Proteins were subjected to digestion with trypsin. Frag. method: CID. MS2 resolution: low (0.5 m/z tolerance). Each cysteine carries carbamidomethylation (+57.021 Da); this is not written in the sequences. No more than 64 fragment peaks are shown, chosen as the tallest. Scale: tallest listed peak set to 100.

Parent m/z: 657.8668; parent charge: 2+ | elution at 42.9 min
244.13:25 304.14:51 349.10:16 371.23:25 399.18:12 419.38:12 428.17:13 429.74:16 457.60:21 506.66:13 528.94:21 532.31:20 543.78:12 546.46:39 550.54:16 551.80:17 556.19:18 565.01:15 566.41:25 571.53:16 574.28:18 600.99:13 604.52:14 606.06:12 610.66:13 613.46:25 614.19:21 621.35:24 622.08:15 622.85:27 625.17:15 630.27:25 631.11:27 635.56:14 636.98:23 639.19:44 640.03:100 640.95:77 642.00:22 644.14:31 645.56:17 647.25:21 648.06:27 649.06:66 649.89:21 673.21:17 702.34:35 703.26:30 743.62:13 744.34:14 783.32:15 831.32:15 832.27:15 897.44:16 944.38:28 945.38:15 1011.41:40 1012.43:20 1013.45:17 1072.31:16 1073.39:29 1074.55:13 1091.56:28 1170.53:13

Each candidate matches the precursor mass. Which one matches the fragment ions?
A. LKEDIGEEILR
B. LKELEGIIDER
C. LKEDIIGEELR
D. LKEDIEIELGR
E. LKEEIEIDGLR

Candidate B. The matched b and y ions number 5 for A, 14 for B, 5 for C, 4 for D and 7 for E.

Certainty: very high, 99%
Peak identities:
* 649.06 = prec-H2O^2
* 304.14 = y2
* 1011.41 = b9
* 702.34 = y6
* 1073.39 = y9
* 944.38 = y8
* 613.46 = b5
* 371.23 = b3
* 532.31 = y4
* 1012.43 = b9 isotope
* 945.38 = y8 isotope
* 831.32 = y7
* 783.32 = b7
* 1074.55 = y9 isotope
* 419.38 = y3